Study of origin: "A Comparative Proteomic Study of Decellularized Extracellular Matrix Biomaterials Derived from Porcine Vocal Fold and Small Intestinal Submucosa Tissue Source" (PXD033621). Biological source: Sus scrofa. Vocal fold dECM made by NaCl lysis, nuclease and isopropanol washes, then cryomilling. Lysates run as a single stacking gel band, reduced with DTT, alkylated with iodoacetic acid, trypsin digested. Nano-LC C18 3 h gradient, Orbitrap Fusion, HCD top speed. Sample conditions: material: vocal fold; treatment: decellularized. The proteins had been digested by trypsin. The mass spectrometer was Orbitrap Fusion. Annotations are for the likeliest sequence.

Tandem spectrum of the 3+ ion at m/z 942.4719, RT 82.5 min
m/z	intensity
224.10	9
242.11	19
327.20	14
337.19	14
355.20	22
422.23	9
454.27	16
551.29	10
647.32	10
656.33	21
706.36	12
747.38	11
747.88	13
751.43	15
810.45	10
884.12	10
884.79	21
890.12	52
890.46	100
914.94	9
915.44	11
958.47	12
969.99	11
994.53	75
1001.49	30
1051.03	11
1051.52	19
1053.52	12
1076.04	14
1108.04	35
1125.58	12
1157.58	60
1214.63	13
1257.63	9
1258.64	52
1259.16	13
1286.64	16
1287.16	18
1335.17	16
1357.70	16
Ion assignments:
y4+	422.23
y6+ +AY	656.33
y10+	994.53
y11+ +Y	1157.58
y12+ +T	1258.64
y13+ +V	1357.70
y14++ +H	747.88
y19++	1001.49
y20++ +V	1051.03
y23++ +IVN[+0.9840]	1214.63
y25++ +GS	1286.64
y26++ +P	1335.17
internal-PGS-H2O	224.10
internal-PGS	242.11
internal-PGSI	355.20
internal-PGSIV	454.27
y20++ iso1	1051.52
Ranked matches:
1. GVPGSIVN[+0.9840]VSSM[+15.9949]VSHVTYPGLAAYSSTK, probability 30%
Neutral mass: 2824.394 Da